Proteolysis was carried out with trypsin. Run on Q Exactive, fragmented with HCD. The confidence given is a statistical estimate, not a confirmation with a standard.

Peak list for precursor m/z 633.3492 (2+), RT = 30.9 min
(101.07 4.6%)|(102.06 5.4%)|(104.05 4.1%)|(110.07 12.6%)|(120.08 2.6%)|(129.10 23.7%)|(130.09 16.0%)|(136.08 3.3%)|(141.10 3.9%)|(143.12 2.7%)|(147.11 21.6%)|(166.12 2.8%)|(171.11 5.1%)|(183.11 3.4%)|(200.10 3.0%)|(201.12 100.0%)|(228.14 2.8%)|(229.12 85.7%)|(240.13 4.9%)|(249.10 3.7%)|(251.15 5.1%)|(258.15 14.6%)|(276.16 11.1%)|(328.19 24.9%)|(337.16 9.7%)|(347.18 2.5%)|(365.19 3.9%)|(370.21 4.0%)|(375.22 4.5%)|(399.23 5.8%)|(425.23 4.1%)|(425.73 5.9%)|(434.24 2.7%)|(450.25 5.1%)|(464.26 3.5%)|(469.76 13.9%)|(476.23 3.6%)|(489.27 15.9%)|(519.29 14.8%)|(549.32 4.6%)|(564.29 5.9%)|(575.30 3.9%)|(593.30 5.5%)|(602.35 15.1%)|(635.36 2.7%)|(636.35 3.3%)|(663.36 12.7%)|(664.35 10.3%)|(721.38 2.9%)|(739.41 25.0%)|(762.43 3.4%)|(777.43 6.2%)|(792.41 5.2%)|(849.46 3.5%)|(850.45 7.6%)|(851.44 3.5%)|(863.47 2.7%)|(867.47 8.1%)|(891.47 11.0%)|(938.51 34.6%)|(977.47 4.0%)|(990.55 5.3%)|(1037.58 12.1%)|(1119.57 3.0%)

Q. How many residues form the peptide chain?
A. It contains 11 residues.

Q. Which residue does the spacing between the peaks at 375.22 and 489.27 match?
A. The interval measures 114.05 and matches asparagine (N), residue mass 114.04.

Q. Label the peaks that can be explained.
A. 147.11 y1; 276.16 y2; 375.22 y3; 489.27 y4; 602.35 y5; 739.41 y6; 370.21 y6++; 867.47 y7; 434.24 y7++; 938.51 y8; 469.76 y8++; 1037.58 y9; 519.29 y9++; 229.12 b2; 328.19 b3; 399.23 b4; 777.43 b7; 891.47 b8; 990.55 b9; 129.10 y1-H2O; 130.09 y1-NH3; 258.15 y2-H2O; 849.46 y7-H2O; 850.45 y7-NH3; 425.23 y7-H2O++; 425.73 y7-NH3++; 201.12 a2; 143.12 int. VA-CO; 171.11 int. VA; 200.10 int. AQ; 228.14 int. LN; 251.15 int. HL; 337.16 int. AQH; 365.19 int. HLN; 450.25 int. AQHL; 464.26 int. HLNV; 101.07 immonium Q; 102.06 immonium E; 110.07 immonium H

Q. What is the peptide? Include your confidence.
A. DLVAQHLNVEK
Certainty: 0.99

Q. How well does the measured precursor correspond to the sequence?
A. m/z (calc) = 633.3461; error = +5.0 ppm.

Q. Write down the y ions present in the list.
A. y1, y2, y3, y4, y5, y6, y7, y8 and y9.